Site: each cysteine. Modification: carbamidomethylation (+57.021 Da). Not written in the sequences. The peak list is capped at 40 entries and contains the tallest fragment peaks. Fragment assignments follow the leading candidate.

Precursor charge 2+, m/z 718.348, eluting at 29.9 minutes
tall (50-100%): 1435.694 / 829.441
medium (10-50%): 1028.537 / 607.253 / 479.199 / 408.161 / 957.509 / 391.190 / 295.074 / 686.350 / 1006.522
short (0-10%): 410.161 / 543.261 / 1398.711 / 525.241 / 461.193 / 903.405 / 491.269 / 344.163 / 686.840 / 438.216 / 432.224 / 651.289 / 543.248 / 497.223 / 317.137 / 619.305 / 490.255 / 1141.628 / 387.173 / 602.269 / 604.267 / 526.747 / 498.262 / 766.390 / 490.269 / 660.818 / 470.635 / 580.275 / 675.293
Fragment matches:
  391.190 y3
  490.269 y4
  619.305 y5
  829.441 y7
  957.509 y8
  1028.537 y9
  1141.628 y10
  295.074 b2
  408.161 b3
  479.199 b4
  607.253 b5
  602.269 y5-NH3
  344.163 b3-CH4SO
  461.193 b4-H2O
  543.261 b5-CH4SO
  686.350 parent-CH4SO++
  1435.694 parent
Rank 1: M[Oxidation]M[Oxidation]IAQPLEVTDR
Probability correct: 99%
Mods: oxidation on M1 and oxidation on M2; Theoretical neutral mass: 1434.6847 Da; Bond coverage: 7 of 11; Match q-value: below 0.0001; From protein: Small ribosomal subunit protein uS9 (rpsI, B8H554); Protein positions: 73-84

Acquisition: The sample derives from Caulobacter vibrioides NA1000. Sample conditions: strain: NA1000; material: whole cells. Proteins were subjected to digestion with trypsin. Mass spectrometer: timsTOF Pro.